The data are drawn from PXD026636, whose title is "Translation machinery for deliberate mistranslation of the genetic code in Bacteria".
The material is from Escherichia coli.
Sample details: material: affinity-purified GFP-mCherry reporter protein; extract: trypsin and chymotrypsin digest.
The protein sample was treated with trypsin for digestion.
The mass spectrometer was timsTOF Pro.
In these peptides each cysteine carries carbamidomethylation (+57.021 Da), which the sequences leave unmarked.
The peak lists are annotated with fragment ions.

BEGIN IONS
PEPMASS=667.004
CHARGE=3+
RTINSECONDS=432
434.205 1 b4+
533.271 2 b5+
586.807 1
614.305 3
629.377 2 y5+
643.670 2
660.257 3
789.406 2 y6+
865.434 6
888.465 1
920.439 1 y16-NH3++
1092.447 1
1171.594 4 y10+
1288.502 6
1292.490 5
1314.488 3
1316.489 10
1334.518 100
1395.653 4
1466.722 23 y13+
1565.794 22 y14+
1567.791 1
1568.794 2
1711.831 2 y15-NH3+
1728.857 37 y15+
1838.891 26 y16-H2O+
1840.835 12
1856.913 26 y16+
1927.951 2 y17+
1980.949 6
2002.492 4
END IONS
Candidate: AAQYVASHPGEVCPAKWK [confident, 99%]
Mods: only the fixed ones
Formula: C90H135N25O25S
Calculated mass: 1997.9782 Da
Matched intensity: 47%
Backbone bonds with an ion: 8 of 17
From protein: Alkyl hydroperoxide reductase C (ahpC, P0AE10)